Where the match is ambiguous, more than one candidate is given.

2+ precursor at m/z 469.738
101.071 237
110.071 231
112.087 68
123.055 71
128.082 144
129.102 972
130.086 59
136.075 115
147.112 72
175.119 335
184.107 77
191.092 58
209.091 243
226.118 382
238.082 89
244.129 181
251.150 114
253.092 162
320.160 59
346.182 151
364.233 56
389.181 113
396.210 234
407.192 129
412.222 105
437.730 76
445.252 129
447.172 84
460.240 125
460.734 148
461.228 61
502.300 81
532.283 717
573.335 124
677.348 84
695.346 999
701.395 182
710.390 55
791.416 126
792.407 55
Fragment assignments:
y1: 175.119
y3: 346.182
y4: 445.252
y5: 532.283
y6: 695.346
y7^2: 412.222
b2: 244.129
b3: 407.192
b2-H2O: 226.118
b3-H2O: 389.181
prec-H2O^2: 460.734
prec-NH3^2: 461.228
imm. R-NH3: 112.087
imm. Y: 136.075
Top candidate: DKYSVGNR
Certainty: 99%
Modified residues: none
Bond coverage: 6 of 7
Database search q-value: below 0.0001
Protein match: Trafficking protein particle complex subunit (AXG93_684s1210, A0A176W8W5)
Organism: Marchantia polymorpha
Residues whose order the peaks leave open: G6-N7

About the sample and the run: The sample originates from Marchantia polymorpha. Sample details: run type: fraction series; material: thallus with rhizoids; pooled conditions: Tak-1, Tak-2, Mpfer-1, Mpmri-1; extract: strong cation exchange fractionation; fraction: SCX fraction 8. The digest was prepared with trypsin. Mass spectrometer: Q Exactive Plus. Fragmentation method: HCD.